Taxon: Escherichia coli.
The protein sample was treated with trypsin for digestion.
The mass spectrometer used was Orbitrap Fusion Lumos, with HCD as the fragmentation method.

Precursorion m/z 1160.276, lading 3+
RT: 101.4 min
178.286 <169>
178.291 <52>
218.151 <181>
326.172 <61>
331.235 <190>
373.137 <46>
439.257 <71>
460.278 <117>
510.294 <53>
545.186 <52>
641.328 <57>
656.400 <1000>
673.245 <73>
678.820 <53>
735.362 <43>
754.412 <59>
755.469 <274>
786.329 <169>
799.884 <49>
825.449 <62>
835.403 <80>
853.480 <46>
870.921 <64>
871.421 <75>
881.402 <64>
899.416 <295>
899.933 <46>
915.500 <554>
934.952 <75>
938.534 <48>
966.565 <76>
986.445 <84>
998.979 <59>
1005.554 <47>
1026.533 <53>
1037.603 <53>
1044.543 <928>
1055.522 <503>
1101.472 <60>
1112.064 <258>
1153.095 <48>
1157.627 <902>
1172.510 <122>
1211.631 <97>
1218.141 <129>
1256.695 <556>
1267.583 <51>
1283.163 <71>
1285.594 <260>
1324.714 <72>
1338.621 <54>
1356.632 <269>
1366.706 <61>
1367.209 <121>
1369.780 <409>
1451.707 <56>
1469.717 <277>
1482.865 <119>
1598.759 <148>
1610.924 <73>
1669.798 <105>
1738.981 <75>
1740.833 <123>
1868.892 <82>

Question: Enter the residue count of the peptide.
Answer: A total of 34 residues.

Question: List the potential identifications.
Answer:
#1 GDEAGDQLLSDALALEAAGAQLLVLEC[+57.0215]VPVELAK: almost certain, 99%

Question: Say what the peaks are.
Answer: 218.151 (y2); 326.172 (int. PVE); 331.235 (y3); 373.137 (b4); 439.257 (int. PVEL); 460.278 (y4); 510.294 (int. PVELA); 545.186 (b6); 656.400 (y6); 673.245 (b7); 755.469 (y7); 786.329 (b8); 871.421 (a9); 881.402 (b9-H2O); 899.416 (b9); 915.500 (y8); 986.445 (b10); 1005.554 (y19++); 1026.533 (y9-H2O); 1044.543 (y9); 1101.472 (b11); 1157.627 (y10); 1172.510 (b12); 1256.695 (y11); 1267.583 (b13-H2O); 1285.594 (b13); 1338.621 (b14-H2O); 1356.632 (b14); 1369.780 (y12); 1451.707 (b15-H2O); 1469.717 (b15); 1482.865 (y13); 1598.759 (b16); 1610.924 (y14); 1669.798 (b17); 1738.981 (y16); 1740.833 (b18); 1868.892 (b20)

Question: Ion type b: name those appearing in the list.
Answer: b4, b6, b7, b8, b9, b10, b11, b12, b13, b14, b15, b16, b17, b18 and b20.